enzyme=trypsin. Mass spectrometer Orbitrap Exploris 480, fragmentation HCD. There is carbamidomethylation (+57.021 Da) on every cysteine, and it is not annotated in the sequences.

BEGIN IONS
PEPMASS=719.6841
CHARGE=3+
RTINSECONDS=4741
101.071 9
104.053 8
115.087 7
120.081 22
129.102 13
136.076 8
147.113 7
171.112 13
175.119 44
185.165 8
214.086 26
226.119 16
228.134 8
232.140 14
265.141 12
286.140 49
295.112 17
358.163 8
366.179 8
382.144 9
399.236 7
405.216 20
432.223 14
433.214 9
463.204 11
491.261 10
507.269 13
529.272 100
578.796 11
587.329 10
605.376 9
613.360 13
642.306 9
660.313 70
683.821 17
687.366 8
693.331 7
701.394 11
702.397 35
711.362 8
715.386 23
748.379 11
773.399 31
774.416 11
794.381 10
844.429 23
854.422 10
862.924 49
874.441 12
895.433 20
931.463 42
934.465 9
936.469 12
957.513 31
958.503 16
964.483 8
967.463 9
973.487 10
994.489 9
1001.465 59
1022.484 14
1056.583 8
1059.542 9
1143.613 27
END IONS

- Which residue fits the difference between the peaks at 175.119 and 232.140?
  Taking the difference yields 57.021, in agreement with glycine (G), residue mass 57.021.

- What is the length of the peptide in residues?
  The peptide is 20 residues long.

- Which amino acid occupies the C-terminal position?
  That is arginine (R).

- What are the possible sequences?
  LGDFPDREAPQGTIMPAEGR
Est. probability: 99%
Not ruled out: none in contention

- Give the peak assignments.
  175.119 y(1), 232.140 y(2), 432.223 y(4), 529.272 y(5), 265.141 y(5)^2+, 660.313 y(6), 773.399 y(7), 874.441 y(8), 931.463 y(9), 578.796 y(11)^2+, 862.924 y(16)^2+, 936.469 y(17)^2+, 1022.484 y(19)^2+, 171.112 b(2), 286.140 b(3), 433.214 b(4), 1001.465 b(9), 642.306 b(12)^2+, 748.379 y(14)-17^2+, 683.821 b(13)-18^2+, 854.422 b(16)-18^2+, 405.216 a(4), 226.119 int. PQ, 101.071 Q immonium, 104.053 M immonium, 120.081 F immonium